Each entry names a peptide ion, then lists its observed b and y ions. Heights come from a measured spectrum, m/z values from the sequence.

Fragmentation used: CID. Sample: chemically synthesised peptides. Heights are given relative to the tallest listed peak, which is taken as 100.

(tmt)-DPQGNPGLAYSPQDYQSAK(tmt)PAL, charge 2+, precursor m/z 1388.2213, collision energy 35
570.308 9 b3
627.330 9 b4
657.450 18 y4
723.893 2 y11 2+
728.487 9 y5
741.373 77 b5
815.519 15 y6
838.426 6 b6
895.447 16 b7
943.577 8 y7
1008.531 40 b8
1018.039 3 y17 2+
1079.568 43 b9
1106.641 56 y8
1216.126 18 y21 2+
1221.668 12 y9
1238.629 100 b19 2+
1242.632 46 b10
1287.156 2 b20 2+
1322.674 6 b21 2+
1329.664 35 b11
1349.726 2 y10
1446.779 65 y11
1533.811 49 y12
1554.775 7 b13
1669.802 48 b14
1696.874 27 y13
1767.911 30 y14
1832.865 7 b15
1880.996 5 y15
1938.017 4 y16
1960.924 10 b16

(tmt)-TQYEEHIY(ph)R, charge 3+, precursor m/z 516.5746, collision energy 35
175.119 16 y1
331.218 5 b1
334.649 93 y4 2+
399.171 25 y5 2+
418.149 77 y2
459.276 43 b2
463.692 9 y6 2+
509.246 52 b6 2+
531.233 100 y3
545.224 7 y7 2+
565.788 15 b7 2+
622.340 37 b3
668.292 48 y4
687.302 20 b8 2+
751.382 73 b4
797.334 9 y5
880.425 57 b5
926.377 2 y6
1017.484 1 b6
1089.440 2 y7

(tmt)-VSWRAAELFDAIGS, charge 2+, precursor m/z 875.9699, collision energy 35
329.239 1 b1
515.288 4 b7 2+
571.830 4 b8 2+
645.364 3 b9 2+
702.877 100 b10 2+
738.396 71 b11 2+
758.451 2 b4
794.938 45 b12 2+
823.449 23 b13 2+
900.525 1 b6
1029.568 4 b7
1142.652 3 b8
1289.720 2 b9
1404.747 3 b10
1422.701 3 y13
1475.784 4 b11

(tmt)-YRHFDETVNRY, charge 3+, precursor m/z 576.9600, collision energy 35
275.171 3 b2 2+
343.700 3 b3 2+
393.234 3 b1
417.235 3 b4 2+
452.225 3 y3
474.748 100 b5 2+
539.269 18 b6 2+
549.335 8 b2
551.294 18 y4
589.793 6 b7 2+
590.773 5 y9 2+
639.327 8 b8 2+
652.341 11 y5
686.394 3 b3
696.349 16 b9 2+
781.384 32 y6
896.411 8 y7
1043.479 3 y8
1180.538 2 y9

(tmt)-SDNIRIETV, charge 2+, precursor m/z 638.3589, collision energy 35
219.134 2 y2
317.202 4 b1
408.232 25 b5 2+
432.229 67 b2
464.774 10 b6 2+
529.296 100 b7 2+
546.272 17 b3
579.819 35 b8 2+
617.362 12 y5
659.356 10 b4
730.446 6 y6
844.489 62 y7
959.516 6 y8
1057.584 2 b7

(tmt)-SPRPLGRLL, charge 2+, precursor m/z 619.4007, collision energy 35
245.186 4 y2
317.202 26 b1
390.750 2 b5 2+
401.287 4 y3
414.255 2 b2
419.261 7 b6 2+
458.309 7 y4
461.303 40 y8 2+
497.311 100 b7 2+
553.853 72 b8 2+
570.356 33 b3
571.393 12 y5
668.445 63 y6
780.493 5 b5
837.514 12 b6
921.599 14 y8

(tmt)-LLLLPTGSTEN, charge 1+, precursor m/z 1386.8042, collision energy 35
456.338 18 b2
569.422 52 b3
682.506 100 b4
705.305 17 y7
779.559 2 b5
818.389 8 y8
880.607 8 b6
931.473 1 y9
937.628 5 b7
1024.660 10 b8
1044.557 3 y10
1125.708 7 b9
1254.751 37 b10

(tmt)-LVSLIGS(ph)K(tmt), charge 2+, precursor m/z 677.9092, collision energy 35
343.254 62 b1
376.276 100 y1
413.735 3 y5 2+
442.323 67 b2
457.251 7 y6 2+
506.786 6 y7 2+
529.355 34 b3
543.274 16 y2
600.296 31 y3
642.439 67 b4
713.380 15 y4
755.523 80 b5
812.544 22 b6
826.464 12 y5
913.496 29 y6
979.543 5 b7
1012.564 19 y7

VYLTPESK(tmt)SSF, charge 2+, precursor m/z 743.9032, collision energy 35
263.139 11 b2
376.223 10 b3
477.271 28 b4
505.771 41 y7 2+
556.295 16 y8 2+
574.324 13 b5
612.837 28 y9 2+
617.848 9 b9 2+
661.364 27 b10 2+
694.369 5 y10 2+
697.408 3 y4
703.366 4 b6
784.440 6 y5
790.398 2 b7
913.483 3 y6
1010.536 100 y7
1111.583 22 y8
1147.656 2 b8
1224.667 4 y9

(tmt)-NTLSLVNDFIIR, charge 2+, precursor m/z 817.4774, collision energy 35
288.203 2 y2
344.213 12 b1
401.287 7 y3
445.261 15 b2
548.355 100 y4
558.345 20 b3
645.377 20 b4
663.382 4 y5
758.461 23 b5
777.425 11 y6
857.529 19 b6
876.494 14 y7
971.572 6 b7
989.578 12 y8
1076.610 30 y9
1086.599 76 b8
1189.694 15 y10
1233.668 11 b9
1290.742 14 y11
1346.752 10 b10
1459.836 11 b11

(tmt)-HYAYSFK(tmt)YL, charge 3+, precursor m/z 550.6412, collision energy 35
265.650 2 b2 2+
295.165 17 y2
301.168 8 b3 2+
367.229 3 b1
382.700 13 b4 2+
400.249 3 y4 2+
426.216 15 b5 2+
443.765 5 y5 2+
499.750 2 b6 2+
525.297 8 y6 2+
530.292 3 b2
601.330 15 b3
652.423 17 y3
678.379 100 b7 2+
759.911 3 b8 2+
764.393 8 b4
799.492 8 y4
851.425 3 b5
886.524 7 y5

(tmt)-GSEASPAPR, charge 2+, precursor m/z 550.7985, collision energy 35
175.119 13 y1
272.172 14 y2
287.192 8 b1
343.209 2 y3
374.224 11 b2
407.706 1 y8 2+
440.262 24 y4
503.266 72 b3
527.294 23 y5
574.303 19 b4
598.331 74 y6
661.335 58 b5
727.373 8 y7
758.388 6 b6
814.405 14 y8
829.425 100 b7
926.478 19 b8

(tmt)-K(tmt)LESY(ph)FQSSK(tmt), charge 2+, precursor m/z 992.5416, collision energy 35
376.276 24 y1
463.308 27 y2
550.340 34 y3
587.428 100 b1
642.789 2 y8 2+
678.398 19 y4
699.331 4 y9 2+
700.512 54 b2
717.875 5 b7 2+
804.907 2 b9 2+
825.467 23 y5
829.555 97 b3
916.587 22 b4
1068.496 10 y6
1155.528 66 y7
1159.616 7 b5
1284.571 3 y8
1306.685 16 b6
1397.655 67 y9
1434.743 32 b7
1521.776 5 b8
1608.807 4 b9